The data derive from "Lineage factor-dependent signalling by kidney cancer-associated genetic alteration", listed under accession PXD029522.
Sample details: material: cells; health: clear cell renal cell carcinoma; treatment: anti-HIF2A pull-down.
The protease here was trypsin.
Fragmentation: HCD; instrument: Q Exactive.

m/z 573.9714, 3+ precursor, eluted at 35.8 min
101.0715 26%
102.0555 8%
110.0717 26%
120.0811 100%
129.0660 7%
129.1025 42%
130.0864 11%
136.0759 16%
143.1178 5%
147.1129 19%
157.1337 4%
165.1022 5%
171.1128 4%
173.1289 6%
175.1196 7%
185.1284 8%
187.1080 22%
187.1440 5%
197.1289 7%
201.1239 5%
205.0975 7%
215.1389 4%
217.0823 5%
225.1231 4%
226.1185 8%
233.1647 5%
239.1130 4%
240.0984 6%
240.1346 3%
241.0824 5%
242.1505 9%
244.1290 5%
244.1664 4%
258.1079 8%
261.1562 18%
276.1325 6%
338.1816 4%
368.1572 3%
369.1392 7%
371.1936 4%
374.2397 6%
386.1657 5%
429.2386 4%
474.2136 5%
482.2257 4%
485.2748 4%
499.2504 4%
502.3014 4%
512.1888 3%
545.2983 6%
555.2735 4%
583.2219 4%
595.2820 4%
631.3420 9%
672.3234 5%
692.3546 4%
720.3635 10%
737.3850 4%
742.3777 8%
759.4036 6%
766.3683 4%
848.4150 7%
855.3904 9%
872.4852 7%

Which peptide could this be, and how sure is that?
KSEEVFQLQEQINK, probability 99%

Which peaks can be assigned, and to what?
147.1129 (y1) | 261.1562 (y2) | 374.2397 (y3) | 502.3014 (y4) | 631.3420 (y5) | 759.4036 (y6) | 872.4852 (y7) | 720.3635 (b6) | 848.4150 (b7) | 129.1025 (y1-18) | 130.0864 (y1-17) | 244.1290 (y2-17) | 485.2748 (y4-17) | 742.3777 (y6-17) | 371.1936 (y6-18^2+) | 555.2735 (b5-18) | 368.1572 (QEQ-18 internal) | 386.1657 (QEQ internal) | 499.2504 (QLQE internal) | 101.0715 (Q immonium) | 102.0555 (E immonium) | 120.0811 (F immonium)

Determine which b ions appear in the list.
b6 and b7.

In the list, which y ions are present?
y1, y2, y3, y4, y5, y6 and y7.

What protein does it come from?
Golgin subfamily B member 1 (GOLGB1, Q14789), residues 1335 to 1348.

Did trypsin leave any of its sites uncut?
Cleavage was missed after K1, for a total of 1.